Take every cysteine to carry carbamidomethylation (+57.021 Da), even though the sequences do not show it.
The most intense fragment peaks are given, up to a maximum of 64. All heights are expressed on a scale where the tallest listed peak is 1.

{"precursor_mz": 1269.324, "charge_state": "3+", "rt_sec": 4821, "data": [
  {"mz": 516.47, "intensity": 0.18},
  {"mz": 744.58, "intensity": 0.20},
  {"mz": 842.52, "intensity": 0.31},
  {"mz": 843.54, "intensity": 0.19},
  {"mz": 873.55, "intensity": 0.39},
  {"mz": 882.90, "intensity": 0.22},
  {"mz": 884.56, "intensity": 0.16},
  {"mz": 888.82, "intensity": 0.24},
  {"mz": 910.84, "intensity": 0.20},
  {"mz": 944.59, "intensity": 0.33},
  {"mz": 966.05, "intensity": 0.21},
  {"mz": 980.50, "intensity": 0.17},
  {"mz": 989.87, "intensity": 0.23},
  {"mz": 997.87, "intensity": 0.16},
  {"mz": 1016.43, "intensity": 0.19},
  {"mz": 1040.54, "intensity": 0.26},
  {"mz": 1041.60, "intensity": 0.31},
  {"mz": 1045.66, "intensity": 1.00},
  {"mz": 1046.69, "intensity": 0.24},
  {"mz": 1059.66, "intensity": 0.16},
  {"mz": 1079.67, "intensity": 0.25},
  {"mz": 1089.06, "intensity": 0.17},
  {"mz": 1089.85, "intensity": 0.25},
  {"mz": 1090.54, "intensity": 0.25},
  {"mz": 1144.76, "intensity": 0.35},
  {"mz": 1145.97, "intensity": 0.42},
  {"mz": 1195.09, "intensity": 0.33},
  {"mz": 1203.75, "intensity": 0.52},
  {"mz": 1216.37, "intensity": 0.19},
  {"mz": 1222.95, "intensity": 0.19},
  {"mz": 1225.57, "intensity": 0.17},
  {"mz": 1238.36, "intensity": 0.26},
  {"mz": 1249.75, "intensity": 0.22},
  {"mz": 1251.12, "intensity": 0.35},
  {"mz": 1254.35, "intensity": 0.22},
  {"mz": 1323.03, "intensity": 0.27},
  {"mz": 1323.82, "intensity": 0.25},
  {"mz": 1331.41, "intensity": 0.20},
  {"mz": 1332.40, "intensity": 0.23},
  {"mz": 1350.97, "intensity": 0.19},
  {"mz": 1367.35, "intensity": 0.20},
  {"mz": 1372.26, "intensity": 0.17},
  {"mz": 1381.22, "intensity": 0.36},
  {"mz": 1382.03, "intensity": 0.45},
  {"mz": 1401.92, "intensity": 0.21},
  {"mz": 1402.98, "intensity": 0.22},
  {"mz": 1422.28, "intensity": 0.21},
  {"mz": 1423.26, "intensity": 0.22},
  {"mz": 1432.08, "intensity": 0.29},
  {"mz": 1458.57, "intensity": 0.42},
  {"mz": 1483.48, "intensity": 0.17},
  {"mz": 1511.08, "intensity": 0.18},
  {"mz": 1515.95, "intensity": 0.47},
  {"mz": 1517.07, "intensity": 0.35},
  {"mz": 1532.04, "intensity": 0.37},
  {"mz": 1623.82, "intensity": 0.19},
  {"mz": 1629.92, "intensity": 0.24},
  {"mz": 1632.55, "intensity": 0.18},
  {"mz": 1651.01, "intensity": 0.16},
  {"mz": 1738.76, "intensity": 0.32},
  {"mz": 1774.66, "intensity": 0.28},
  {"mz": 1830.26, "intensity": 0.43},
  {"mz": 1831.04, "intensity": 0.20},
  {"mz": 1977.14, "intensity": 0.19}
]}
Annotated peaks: none
Top hit: no confident match
Precursor neutral mass: 3804.950 Da

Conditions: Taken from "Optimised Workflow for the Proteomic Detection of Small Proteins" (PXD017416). The material is from Bacillus subtilis subsp. subtilis str. 168. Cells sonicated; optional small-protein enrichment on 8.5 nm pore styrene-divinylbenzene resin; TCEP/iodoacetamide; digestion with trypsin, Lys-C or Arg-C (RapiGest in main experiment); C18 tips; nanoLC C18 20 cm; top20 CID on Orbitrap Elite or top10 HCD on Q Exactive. Sample details: strain: 168 trp+; material: cells (intracellular proteins); extract: Lys-C digest; method: LTQ Orbitrap Elite, CID. For digestion, trypsin was used. Dissociation method: CID. Low-resolution MS/MS; allow 0.5 m/z on fragment masses.